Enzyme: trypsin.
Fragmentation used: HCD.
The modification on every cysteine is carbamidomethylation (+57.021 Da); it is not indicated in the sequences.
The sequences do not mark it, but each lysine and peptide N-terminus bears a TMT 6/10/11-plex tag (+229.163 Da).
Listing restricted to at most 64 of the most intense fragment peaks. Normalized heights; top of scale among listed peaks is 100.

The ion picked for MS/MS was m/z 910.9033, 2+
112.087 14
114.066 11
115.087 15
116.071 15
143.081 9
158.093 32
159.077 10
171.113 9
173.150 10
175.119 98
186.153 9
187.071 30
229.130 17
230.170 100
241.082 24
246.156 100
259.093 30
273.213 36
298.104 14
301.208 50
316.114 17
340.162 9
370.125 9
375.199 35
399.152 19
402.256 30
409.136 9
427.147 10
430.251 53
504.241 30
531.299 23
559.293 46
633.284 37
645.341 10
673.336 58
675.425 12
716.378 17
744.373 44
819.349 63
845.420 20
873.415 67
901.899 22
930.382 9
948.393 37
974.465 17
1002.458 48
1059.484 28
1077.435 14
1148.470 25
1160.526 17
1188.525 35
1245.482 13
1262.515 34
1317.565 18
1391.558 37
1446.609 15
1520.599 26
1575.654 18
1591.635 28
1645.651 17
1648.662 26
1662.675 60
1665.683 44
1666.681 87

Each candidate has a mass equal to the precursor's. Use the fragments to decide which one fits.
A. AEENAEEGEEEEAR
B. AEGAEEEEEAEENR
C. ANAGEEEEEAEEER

AEENAEEGEEEEAR, candidate A. Totals of matched b and y ions: 24 for A, 5 for B and 6 for C.

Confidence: near certain, 99%
Fragment annotation:
| m/z | ion |
|---|---|
| 112.087 | immonium R-NH3 |
| 158.093 | y1-NH3 |
| 159.077 | int(EG-CO) |
| 175.119 | y1 |
| 187.071 | int(EG) |
| 229.130 | y2-NH3 |
| 230.170 | tag ion |
| 241.082 | int(EE-H2O) |
| 246.156 | y2 |
| 259.093 | int(EE) |
| 273.213 | a1 |
| 298.104 | int(EEG-H2O) |
| 301.208 | b1 |
| 316.114 | int(EEG) |
| 375.199 | y3 |
| 402.256 | a2 |
| 430.251 | b2 |
| 504.241 | y4 |
| 531.299 | a3 |
| 559.293 | b3 |
| 633.284 | y5 |
| 645.341 | a4 |
| 673.336 | b4 |
| 716.378 | a5 |
| 744.373 | b5 |
| 819.349 | y7 |
| 845.420 | a6 |
| 873.415 | b6 |
| 901.899 | prec-H2O^2 |
| 930.382 | y8-H2O |
| 948.393 | y8 |
| 974.465 | a7 |
| 1002.458 | b7 |
| 1059.484 | b8 |
| 1077.435 | y9 |
| 1148.470 | y10 |
| 1160.526 | a9 |
| 1188.525 | b9 |
| 1245.482 | y11-NH3 |
| 1262.515 | y11 |
| 1317.565 | b10 |
| 1391.558 | y12 |
| 1446.609 | b11 |
| 1520.599 | y13 |
| 1575.654 | b12 |